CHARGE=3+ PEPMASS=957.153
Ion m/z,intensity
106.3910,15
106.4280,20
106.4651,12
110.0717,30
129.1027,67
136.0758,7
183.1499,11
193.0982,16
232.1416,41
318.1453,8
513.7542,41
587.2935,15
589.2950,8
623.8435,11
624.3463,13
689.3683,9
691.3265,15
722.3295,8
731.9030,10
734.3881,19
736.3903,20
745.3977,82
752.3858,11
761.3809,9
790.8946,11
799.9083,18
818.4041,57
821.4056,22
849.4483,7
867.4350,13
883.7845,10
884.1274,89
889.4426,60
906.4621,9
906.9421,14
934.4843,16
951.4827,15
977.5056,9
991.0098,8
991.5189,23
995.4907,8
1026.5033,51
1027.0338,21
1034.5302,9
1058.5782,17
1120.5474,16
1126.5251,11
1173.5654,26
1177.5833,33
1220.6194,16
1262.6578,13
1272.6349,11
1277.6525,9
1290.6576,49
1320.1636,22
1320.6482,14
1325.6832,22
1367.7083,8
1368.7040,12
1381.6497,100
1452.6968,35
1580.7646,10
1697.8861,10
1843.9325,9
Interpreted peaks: y2 232.1416; y5 589.2950; y7 761.3809; y8 818.4041; y9 889.4426; y10 1026.5033; y10++ 513.7542; y11 1173.5654; y11++ 587.2935; y12 1272.6349; b3 318.1453; b10 1058.5782; b13 1367.7083; b17 1843.9325; b18++ 991.0098; b15-NH3 1580.7646; b15-NH3++ 790.8946; a2 193.0982; precursor-NH3+++ 951.4827; imm(H) 110.0717; imm(Y) 136.0758; b13 isotope 1368.7040
Sequence: GYPISGLDRVPPDVMVFHAGTALEDGR
Confidence: probable, 90%
Also possible: none in contention
Monoisotopic mass: 2868.4229 Da
Share of listed intensity explained: 33%
Bonds covered: 11 of 26
Protein: Phosphoribosylamine--glycine ligase (purD, A0A1M6IV04)
Neutral mass: 2868.437 Da
Stretches of unproven order: G1-P3, I4-V10, P11-D13, V14-M15, T21-A22, L23-D25, G26-R27
Likely also present: RAYEAMVLGEGLKAPSAM(+15.99)QALEEAYR (3+, m/z 957.48): b6 722.3295; b7 821.4056; b8 934.4843; b10 1120.5474; y9 1126.5251; b12 1290.6576; y12 1381.6497

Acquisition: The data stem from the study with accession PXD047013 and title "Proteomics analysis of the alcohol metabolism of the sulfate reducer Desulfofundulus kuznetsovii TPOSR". In terms of species, the sample is from Desulfofundulus sp. TPOSR. Recorded for this sample: strain: TPOSR (DSM 110707); genome: GCF_011393055.1; material: cells; treatment: lactate (20 mM) as electron donor; time: mid-exponential phase. Enzymatic digestion was performed using trypsin. Run on Orbitrap Exploris 480, fragmented with HCD.